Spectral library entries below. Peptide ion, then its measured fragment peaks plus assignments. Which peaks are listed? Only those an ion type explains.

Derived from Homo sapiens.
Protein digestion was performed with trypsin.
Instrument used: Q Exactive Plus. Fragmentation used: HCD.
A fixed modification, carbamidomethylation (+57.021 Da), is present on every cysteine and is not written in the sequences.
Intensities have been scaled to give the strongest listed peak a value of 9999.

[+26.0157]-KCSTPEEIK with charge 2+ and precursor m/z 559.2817
129.1026 9999 y1-H2O
147.1130 4133 y1
130.0866 3139 y1-NH3
155.1181 2184 b1
260.1972 2176 y2
550.7678 2108 p-NH3^2
858.3646 1288 b7
356.1461 1255 int(PEE)
841.3400 984 b7-NH3
803.4171 909 y7
615.3380 872 y5
486.2015 809 b4-NH3
963.4459 797 y8
503.2296 729 b4
729.3234 671 b6
127.1234 670 a1
712.2971 614 b6-NH3
315.1485 514 b2
485.2158 449 b4-H2O
371.2306 425 y3-H2O
469.2304 397 int(PEEI)
242.1864 335 y2-H2O
Probability correct: 0.90

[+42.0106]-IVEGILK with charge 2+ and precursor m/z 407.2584
128.1073 9999 a1
227.1756 3244 a2
129.1025 3142 y1-H2O
147.1130 2878 y1
260.1972 2839 y2
559.3470 1987 y5
130.0866 1913 y1-NH3
300.1560 1849 int(EGI)
658.4144 1560 y6
286.1400 1260 int(VEG)
430.3036 1147 y4
255.1709 914 b2
441.2354 908 b4
541.3383 581 y5-H2O
242.1865 556 y2-H2O
237.1594 522 b2-H2O
399.2249 516 int(VEGI)
413.2402 321 a4
384.2154 300 b3
282.1454 275 int(EGI-H2O)
Probability correct: 0.90

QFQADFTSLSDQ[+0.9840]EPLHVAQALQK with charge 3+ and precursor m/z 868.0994
387.1664 9999 b3-NH3
231.1131 7240 int(FT-H2O)
248.1396 5317 a2
120.0811 5024 immonium F
1104.6537 4130 y10
276.1342 4047 b2
259.1081 3388 b2-NH3
658.3893 3205 y6
258.1458 2634 y2-NH3
573.2330 2472 b5-NH3
458.2038 2138 b4-NH3
129.1026 2088 y1-H2O
275.1723 2042 y2
757.4595 2036 y7
404.1932 2026 b3
258.1232 2010 b2-H2O
147.1130 1950 y1
894.5178 1878 y8
257.1612 1832 y2-H2O
572.2468 1797 b5-H2O
315.1303 1658 int(QAD)
459.2926 1653 y4
386.1821 1647 b3-H2O
882.9631 1626 y16^2
552.8304 1625 y10^2
782.9052 1438 y14^2
1564.8038 1338 y14
130.0865 1324 y1-NH3
388.2540 1313 y3
447.7621 1199 y8^2
933.4875 1124 y17^2
200.1032 992 int(QA)
1007.0228 948 y18^2
862.0956 880 p-H2O^3
457.2199 867 b4-H2O
587.3521 828 y5
201.1235 818 int(SL)
235.1077 770 int(DF-CO)
839.4506 760 y15^2
263.1029 760 int(DF)
1233.6986 756 y11
173.1287 729 int(SL-CO)
1477.7719 687 y13
1064.5309 669 y19^2
249.1231 662 int(FT)
1362.7404 619 y12
672.8690 606 y12-H2O^2
907.4037 597 b8-H2O
681.8768 576 y12^2
Probability correct: 0.99